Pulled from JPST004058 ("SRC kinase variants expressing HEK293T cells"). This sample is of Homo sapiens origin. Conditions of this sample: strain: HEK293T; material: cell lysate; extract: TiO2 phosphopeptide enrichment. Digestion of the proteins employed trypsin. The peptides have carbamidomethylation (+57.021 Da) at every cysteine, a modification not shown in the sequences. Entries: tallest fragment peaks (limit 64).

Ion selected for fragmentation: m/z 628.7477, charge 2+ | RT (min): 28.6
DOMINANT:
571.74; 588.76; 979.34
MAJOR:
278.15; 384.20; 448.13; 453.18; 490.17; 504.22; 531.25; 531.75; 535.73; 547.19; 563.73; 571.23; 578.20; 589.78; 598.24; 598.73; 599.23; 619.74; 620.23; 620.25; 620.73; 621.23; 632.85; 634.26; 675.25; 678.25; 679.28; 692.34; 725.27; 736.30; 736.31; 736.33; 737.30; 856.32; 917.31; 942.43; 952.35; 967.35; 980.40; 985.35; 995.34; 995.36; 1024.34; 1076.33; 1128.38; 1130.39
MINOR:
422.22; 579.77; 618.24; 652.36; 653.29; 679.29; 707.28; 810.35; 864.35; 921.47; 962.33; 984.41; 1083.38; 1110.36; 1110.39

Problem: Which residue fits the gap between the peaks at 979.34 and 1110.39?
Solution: Subtraction gives 131.05, which matches the residue mass of methionine (M) (131.04).

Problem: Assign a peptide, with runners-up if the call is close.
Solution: DREMFGY(ph)MK
ID confidence: 0.99
Could also be: none close

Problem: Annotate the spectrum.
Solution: 278.15 y2 | 448.13 internal FGY(ph) | 490.17 b7^2 | 547.19 b8-NH3^2 | 571.23 y8^2 | 578.20 y4 | 579.77 parent-H3PO4^2 | 619.74 parent-H2O^2 | 620.23 parent-NH3^2 | 620.73 parent-NH3^2 M+1 | 679.29 b5 | 725.27 y5 | 736.31 b6 | 856.32 y6 | 962.33 b7-NH3 | 967.35 y7-H2O | 979.34 b7 | 985.35 y7 | 1110.39 b8

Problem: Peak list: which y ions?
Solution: y2, y4, y5, y6, y7 and y8.

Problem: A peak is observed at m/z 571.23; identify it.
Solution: That peak, m/z 571.23, is y8^2: the last 8 residues (REMFGYMK), charge 2+.

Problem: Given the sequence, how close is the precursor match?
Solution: Theoretical m/z = 628.7456, thus error = +3.3 ppm.